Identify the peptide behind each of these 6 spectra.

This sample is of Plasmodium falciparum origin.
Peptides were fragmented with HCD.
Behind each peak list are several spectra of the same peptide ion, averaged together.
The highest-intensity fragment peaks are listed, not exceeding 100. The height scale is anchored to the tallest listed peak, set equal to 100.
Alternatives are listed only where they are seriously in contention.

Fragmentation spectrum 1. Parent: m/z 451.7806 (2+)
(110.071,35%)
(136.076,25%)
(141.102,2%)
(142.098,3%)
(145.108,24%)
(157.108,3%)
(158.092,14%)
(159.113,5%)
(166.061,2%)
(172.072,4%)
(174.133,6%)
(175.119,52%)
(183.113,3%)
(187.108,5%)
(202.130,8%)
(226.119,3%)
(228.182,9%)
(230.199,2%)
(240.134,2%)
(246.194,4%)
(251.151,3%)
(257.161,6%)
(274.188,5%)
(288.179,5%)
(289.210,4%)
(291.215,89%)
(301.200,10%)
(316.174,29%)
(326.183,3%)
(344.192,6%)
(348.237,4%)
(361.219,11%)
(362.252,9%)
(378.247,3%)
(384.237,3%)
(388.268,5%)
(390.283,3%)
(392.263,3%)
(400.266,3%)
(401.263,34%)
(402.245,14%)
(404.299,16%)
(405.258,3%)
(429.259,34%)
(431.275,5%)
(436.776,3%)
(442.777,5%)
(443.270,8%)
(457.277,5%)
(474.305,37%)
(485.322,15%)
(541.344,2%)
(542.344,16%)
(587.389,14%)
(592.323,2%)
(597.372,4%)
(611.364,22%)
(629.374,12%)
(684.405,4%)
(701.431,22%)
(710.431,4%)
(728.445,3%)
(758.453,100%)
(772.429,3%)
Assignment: [iTRAQ4plex]-GNILSVR 99%
Molecular formula: C36[13C]3H71N12[15N]O11
Theoretical neutral mass: 901.5467 Da
Order not fixed by the main ion series: none
Peak assignments: cleaved tag 145.11, y1-H2O 157.11, y1-NH3 158.09, int. SV-CO 159.11, a1 174.13, y1 175.12, int. SV 187.11, b1 202.13, y2-NH3 257.16, y2 274.19, a2 288.18, b2 316.17, y3-NH3 344.19, y3 361.22, a3 401.26, b3 429.26, parent-H2O²⁺ 442.78, parent-NH3²⁺ 443.27, y4-NH3 457.28, y4 474.31, b4 542.34, y5 587.39, b5-H2O 611.36, b5 629.37, y6-NH3 684.41, y6 701.43, b6-H2O 710.43, b6 728.45

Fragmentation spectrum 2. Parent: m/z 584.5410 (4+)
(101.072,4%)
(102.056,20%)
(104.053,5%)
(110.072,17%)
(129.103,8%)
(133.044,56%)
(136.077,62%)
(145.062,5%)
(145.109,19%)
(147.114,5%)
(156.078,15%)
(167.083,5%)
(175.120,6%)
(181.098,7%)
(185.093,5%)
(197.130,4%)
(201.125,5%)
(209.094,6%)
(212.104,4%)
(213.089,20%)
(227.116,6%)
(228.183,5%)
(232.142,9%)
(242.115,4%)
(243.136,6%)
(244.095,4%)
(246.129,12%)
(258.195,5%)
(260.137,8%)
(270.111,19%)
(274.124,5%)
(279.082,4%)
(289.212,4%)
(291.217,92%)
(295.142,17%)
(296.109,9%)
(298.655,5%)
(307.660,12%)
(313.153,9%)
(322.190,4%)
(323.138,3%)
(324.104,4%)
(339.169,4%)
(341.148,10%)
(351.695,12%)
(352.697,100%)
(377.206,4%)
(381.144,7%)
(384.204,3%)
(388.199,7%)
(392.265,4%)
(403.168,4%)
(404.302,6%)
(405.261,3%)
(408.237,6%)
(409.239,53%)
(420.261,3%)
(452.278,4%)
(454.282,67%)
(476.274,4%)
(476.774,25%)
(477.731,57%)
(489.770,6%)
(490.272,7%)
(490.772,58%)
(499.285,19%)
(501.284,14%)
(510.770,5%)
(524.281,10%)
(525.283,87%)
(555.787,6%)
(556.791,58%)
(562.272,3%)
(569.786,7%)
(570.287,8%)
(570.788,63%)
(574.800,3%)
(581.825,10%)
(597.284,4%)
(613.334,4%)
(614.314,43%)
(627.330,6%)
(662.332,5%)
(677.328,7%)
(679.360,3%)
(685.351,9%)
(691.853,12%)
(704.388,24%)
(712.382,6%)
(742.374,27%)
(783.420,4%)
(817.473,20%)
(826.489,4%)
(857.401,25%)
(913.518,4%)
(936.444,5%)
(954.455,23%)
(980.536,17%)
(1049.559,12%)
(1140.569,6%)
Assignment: [iTRAQ4plex]-DK[iTRAQ4plex]GDIYC[Carbamidomethyl]IEPNGAC[Carbamidomethyl]YK[iTRAQ4plex] 99%
Molecular formula: C93[13C]9H159N24[15N]3O31S2
Theoretical neutral mass: 2334.1350 Da
Order not fixed by the main ion series: K2-D4, P10-N11
Peak assignments: immonium E 102.06, immonium C(cam) 133.04, immonium Y 136.08, cleaved tag 145.11, int. PN 212.10, a1 232.14, int. IE 243.14, int. C[Carbamidomethyl]I-CO 246.13, b1 260.14, int. C[Carbamidomethyl]I 274.12, y1 291.22, int. YC[Carbamidomethyl]-CO 296.11, y3²⁺ 307.66, int. EPN-H2O 323.14, int. YC[Carbamidomethyl] 324.10, int. EPN 341.15, b4²⁺ 352.70, int. C[Carbamidomethyl]IE 403.17, b5²⁺ 409.24, y2 454.28, b6²⁺ 490.77, b7-NH3²⁺ 562.27, b7²⁺ 570.79, y3-NH3 597.28, y3 614.31, b8²⁺ 627.33, y4 685.35, b9²⁺ 691.85, b4 704.39, y5 742.37, b5 817.47, y7-NH3 936.44, b6 980.54, b7 1140.57

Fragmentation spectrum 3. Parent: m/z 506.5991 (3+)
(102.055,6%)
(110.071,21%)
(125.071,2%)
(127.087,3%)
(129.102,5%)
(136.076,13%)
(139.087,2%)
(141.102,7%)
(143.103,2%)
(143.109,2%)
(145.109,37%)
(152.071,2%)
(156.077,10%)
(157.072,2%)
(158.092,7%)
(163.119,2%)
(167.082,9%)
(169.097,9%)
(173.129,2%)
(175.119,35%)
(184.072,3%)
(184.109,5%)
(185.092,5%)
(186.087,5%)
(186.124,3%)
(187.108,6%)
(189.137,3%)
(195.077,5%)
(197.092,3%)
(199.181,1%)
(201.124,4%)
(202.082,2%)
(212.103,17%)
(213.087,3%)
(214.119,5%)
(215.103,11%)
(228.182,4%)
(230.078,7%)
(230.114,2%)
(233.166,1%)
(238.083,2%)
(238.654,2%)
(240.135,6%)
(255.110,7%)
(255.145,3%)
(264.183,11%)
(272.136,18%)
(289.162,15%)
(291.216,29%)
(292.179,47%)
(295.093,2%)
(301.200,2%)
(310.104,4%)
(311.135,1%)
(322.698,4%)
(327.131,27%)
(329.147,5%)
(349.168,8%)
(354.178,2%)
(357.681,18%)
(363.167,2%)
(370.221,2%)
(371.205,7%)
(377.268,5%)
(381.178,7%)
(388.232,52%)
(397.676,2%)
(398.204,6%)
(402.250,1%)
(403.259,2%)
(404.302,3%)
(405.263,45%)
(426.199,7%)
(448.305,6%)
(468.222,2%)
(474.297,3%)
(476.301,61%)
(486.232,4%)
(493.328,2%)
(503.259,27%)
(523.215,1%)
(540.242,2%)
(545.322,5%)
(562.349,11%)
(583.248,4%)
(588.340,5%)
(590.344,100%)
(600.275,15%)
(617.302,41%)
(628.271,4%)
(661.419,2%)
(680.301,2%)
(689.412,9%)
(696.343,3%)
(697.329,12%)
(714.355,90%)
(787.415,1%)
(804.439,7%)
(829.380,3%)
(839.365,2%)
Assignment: [iTRAQ4plex]-FLANVDPNDVNR 99%
Molecular formula: C63[13C]3H104N19[15N]O21
Theoretical neutral mass: 1516.7756 Da
Order not fixed by the main ion series: none
Peak assignments: cleaved tag 145.11, y1-NH3 158.09, y1 175.12, int. PN-CO 184.11, int. DP-CO 185.09, int. AN 186.09, int. NV-CO 186.12, int. VD-CO 187.11, int. ND-CO 202.08, int. PN 212.10, int. DP 213.09, int. NV 214.12, int. VD 215.10, int. ND 230.08, a1 264.18, y2-NH3 272.14, y2 289.16, b1 292.18, int. DPN 327.13, int. NVD 329.15, y6-NH3²⁺ 349.17, y6²⁺ 357.68, y3-H2O 370.22, y3-NH3 371.21, a2 377.27, y3 388.23, b2 405.26, int. NVDP 426.20, a3 448.31, b3 476.30, y4-NH3 486.23, y4 503.26, int. PNDVN 540.24, a4 562.35, b4 590.34, y5-NH3 600.28, y5 617.30, a5 661.42, b5 689.41, y6-H2O 696.34, y6-NH3 697.33, y6 714.36, b6-NH3 787.42, b6 804.44, y7 829.38

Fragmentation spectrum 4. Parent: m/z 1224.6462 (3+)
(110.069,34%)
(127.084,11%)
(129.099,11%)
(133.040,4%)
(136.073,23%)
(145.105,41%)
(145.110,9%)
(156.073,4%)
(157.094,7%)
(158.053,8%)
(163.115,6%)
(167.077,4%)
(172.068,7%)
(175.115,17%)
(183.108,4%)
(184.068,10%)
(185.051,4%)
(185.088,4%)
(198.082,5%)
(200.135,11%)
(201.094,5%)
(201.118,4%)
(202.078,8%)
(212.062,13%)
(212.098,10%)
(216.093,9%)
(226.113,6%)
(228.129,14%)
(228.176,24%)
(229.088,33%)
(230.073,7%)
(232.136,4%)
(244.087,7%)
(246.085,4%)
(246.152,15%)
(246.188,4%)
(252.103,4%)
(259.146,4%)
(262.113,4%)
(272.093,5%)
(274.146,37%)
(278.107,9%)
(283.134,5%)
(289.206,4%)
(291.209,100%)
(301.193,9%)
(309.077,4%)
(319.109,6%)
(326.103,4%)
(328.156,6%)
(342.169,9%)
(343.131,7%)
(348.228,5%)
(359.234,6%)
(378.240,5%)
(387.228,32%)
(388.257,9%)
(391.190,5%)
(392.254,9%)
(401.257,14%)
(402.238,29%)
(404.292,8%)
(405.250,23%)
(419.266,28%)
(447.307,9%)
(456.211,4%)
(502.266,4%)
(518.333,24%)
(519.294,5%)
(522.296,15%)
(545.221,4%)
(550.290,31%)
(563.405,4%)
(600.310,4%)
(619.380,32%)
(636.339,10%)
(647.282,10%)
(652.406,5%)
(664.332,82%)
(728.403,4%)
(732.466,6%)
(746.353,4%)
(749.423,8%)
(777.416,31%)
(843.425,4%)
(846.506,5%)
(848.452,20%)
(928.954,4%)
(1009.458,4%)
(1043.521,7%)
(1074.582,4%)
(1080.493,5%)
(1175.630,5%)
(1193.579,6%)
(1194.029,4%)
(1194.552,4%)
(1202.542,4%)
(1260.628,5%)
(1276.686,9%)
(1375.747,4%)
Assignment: [iTRAQ4plex]-ELYNIAYTNEDNK[iTRAQ4plex]INNVVTTNNNITVQK[iTRAQ4plex] 99%
Molecular formula: C151[13C]9H259N42[15N]3O53
Theoretical neutral mass: 3670.9168 Da
Order not fixed by the main ion series: Y7-K13, I14-V17
Peak assignments: immonium Y 136.07, cleaved tag 145.11, int. VT-H2O 183.11, int. TN-H2O 198.08, int. NI-CO 200.14, int. NN-CO 201.09, int. VT 201.12, int. DN-CO 202.08, int. TN 216.09, int. NI 228.13, int. NN 229.09, int. DN 230.07, int. NE 244.09, a1 246.15, b1 274.15, int. YN 278.11, y1 291.21, y4-H2O²⁺ 301.19, int. NNV 328.16, int. INN 342.17, int. NNN 343.13, a2 359.23, b2 387.23, int. LYN 391.19, y2-H2O 401.26, y2-NH3 402.24, y2 419.27, int. NNNI 456.21, int. DNK[iTRAQ4plex] 502.27, y3 518.33, a3 522.30, b3 550.29, y4 619.38, a4 636.34, b4 664.33, y5 732.47, a5 749.42, b5 777.42, y14-NH3²⁺ 843.43, y6 846.51, b6 848.45, b13²⁺ 928.95, y8 1074.58, y9 1175.63, y10 1276.69, y11 1375.75

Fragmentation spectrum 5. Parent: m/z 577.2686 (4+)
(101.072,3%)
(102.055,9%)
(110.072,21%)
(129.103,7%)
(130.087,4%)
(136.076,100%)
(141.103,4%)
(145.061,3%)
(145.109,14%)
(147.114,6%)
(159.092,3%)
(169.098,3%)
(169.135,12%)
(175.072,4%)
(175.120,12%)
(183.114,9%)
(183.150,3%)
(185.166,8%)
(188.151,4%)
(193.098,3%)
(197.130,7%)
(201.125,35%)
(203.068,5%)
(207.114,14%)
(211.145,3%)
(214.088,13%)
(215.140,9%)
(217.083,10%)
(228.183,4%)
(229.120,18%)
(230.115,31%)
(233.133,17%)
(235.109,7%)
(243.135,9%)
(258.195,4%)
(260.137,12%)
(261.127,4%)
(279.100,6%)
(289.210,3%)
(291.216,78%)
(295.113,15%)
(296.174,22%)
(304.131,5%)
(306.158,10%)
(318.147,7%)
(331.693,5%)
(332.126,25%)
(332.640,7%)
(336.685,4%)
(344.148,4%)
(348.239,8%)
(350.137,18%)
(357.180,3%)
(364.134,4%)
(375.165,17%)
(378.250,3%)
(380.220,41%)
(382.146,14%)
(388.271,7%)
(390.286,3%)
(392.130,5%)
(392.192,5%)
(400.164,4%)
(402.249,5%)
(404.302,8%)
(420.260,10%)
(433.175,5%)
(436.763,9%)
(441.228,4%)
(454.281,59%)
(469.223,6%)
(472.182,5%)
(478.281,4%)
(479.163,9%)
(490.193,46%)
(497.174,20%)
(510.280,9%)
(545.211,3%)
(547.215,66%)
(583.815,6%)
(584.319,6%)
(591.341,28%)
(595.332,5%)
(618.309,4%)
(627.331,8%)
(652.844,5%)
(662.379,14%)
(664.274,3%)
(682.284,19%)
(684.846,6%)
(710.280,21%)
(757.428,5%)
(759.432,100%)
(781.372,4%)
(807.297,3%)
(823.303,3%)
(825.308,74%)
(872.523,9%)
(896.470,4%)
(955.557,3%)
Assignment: [iTRAQ4plex]-DDDGYDLDSFM[Oxidation]IPAHYK[iTRAQ4plex] 99%
Molecular formula: C97[13C]6H148N22[15N]2O34S
Theoretical neutral mass: 2305.0452 Da
Order not fixed by the main ion series: none
Peak assignments: immonium H 110.07, immonium Y 136.08, int. PA-CO 141.10, cleaved tag 145.11, int. PA 169.10, int. DS-CO 175.07, int. IP-CO 183.15, int. DL-CO 201.13, int. DS 203.07, int. SF-CO 207.11, int. IP 211.15, int. DL 229.12, int. M[Oxidation]I-CO 233.13, int. SF 235.11, b1 260.14, int. M[Oxidation]I 261.13, int. YD 279.10, y1 291.22, int. FM[Oxidation] 295.11, y3²⁺ 296.17, int. PAH 306.16, y4²⁺ 331.69, int. DSF-H2O 332.13, int. DLD 344.15, int. DSF 350.14, int. SFM[Oxidation]-H2O 364.13, b2 375.17, y5²⁺ 380.22, int. SFM[Oxidation] 382.15, y6²⁺ 436.76, y2 454.28, int. PAHY 469.22, b3-H2O 472.18, y7-CH4SO²⁺ 478.28, b3 490.19, int. DSFM[Oxidation] 497.17, y7²⁺ 510.28, b4 547.22, y8²⁺ 583.82, y8²⁺ isotope 584.32, y3 591.34, y9-CH4SO²⁺ 595.33, y9²⁺ 627.33, y10-CH4SO²⁺ 652.84, y4 662.38, a5 682.28, y10²⁺ 684.85, b5 710.28, y5 759.43, b6-H2O 807.30, b6 825.31, y6 872.52, y7-CH4SO 955.56

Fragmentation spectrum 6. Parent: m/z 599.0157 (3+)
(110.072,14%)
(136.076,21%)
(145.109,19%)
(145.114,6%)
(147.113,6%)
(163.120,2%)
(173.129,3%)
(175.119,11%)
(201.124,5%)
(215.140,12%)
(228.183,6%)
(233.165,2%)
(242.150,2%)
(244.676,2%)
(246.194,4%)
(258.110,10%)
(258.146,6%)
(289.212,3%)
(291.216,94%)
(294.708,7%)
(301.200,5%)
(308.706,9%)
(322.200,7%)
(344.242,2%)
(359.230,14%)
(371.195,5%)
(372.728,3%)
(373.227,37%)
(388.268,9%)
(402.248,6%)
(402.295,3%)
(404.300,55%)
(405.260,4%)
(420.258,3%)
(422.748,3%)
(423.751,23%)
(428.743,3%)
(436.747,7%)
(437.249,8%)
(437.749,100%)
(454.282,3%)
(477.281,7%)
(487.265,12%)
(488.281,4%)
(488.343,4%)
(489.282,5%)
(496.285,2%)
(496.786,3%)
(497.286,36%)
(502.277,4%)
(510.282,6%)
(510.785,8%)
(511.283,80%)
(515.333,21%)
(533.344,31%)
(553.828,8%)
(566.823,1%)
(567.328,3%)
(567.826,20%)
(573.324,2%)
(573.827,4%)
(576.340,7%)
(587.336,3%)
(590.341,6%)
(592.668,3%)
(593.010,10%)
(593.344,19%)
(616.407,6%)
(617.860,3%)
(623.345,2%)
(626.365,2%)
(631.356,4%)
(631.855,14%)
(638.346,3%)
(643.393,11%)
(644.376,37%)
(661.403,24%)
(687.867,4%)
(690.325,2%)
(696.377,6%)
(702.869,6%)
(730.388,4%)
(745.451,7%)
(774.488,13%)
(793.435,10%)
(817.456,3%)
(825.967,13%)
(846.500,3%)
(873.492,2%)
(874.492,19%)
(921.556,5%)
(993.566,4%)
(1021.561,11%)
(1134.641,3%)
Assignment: [iTRAQ4plex]-AK[iTRAQ4plex]QEEFLQEIK[iTRAQ4plex] 99%
Molecular formula: C73[13C]9H135N18[15N]3O23
Theoretical neutral mass: 1794.0253 Da
Order not fixed by the main ion series: A1-K2
Peak assignments: cleaved tag 145.11, int. LQ 242.15, b2²⁺ 244.68, int. QE 258.11, y1 291.22, b3²⁺ 308.71, y4-H2O²⁺ 322.20, int. LQE 371.20, b4²⁺ 373.23, y2 404.30, b5-H2O²⁺ 428.74, b5²⁺ 437.75, b2 488.34, b6-H2O²⁺ 502.28, b6²⁺ 511.28, y3-H2O 515.33, y3 533.34, b7²⁺ 567.83, parent-H2O³⁺ 593.01, parent-NH3³⁺ 593.34, b3 616.41, b8-NH3²⁺ 623.35, b8²⁺ 631.86, y4-H2O 643.39, y4-NH3 644.38, y4 661.40, b9-NH3²⁺ 687.87, b9²⁺ 696.38, b4 745.45, y5 774.49, a5 846.50, b5 874.49, y6 921.56, a6 993.57, b6 1021.56, b7 1134.64